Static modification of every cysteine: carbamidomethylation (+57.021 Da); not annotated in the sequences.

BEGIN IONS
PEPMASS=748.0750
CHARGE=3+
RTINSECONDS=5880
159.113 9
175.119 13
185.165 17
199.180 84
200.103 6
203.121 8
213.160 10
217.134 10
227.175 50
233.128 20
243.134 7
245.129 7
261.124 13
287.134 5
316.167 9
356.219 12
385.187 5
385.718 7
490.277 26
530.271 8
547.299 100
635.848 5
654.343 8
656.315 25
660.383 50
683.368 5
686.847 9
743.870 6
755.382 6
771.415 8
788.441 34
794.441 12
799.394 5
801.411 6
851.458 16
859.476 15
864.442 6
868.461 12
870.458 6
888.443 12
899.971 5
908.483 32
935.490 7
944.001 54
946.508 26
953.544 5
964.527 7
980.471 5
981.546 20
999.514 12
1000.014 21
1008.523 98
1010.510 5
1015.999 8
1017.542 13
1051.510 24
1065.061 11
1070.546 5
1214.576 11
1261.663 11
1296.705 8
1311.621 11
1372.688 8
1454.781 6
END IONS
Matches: {"LLEANNGRLPFASAQIGPAFR": 0.99}
Calculated mass: 2241.2018 Da
Precursor mass error: +0.6 ppm
Share of listed intensity explained: 75%
Taxon: Nematostella vectensis
Precursor neutral mass: 2241.203 Da
Order taken from the database: G7-R8, P10-F11, P18-F20
Ions assigned: y1 (175.119); a2 (199.180); int AQ (200.103); int PF-CO (217.134); b2 (227.175); int LE (243.134); int PF (245.129); int SAQ (287.134); int PFA (316.167); b3 (356.219); y4 (490.277); y5-NH3 (530.271); y5 (547.299); y6 (660.383); b13-H2O++ (683.368); y7-NH3 (771.415); y7 (788.441); y15++ (794.441); y16++ (851.458); y8 (859.476); b8 (868.461); y17-NH3++ (899.971); y17++ (908.483); y18-NH3++ (935.490); y18++ (944.001); y9 (946.508); b9-NH3 (964.527); b9 (981.546); y19-H2O++ (999.514); y19-NH3++ (1000.014); y19++ (1008.523); y10 (1017.542); y20++ (1065.061); y12 (1261.663); b12 (1296.705); b14 (1454.781)

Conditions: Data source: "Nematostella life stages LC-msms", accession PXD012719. Source organism: Nematostella vectensis. Protein cleavage by trypsin. These are HCD spectra acquired on Q Exactive.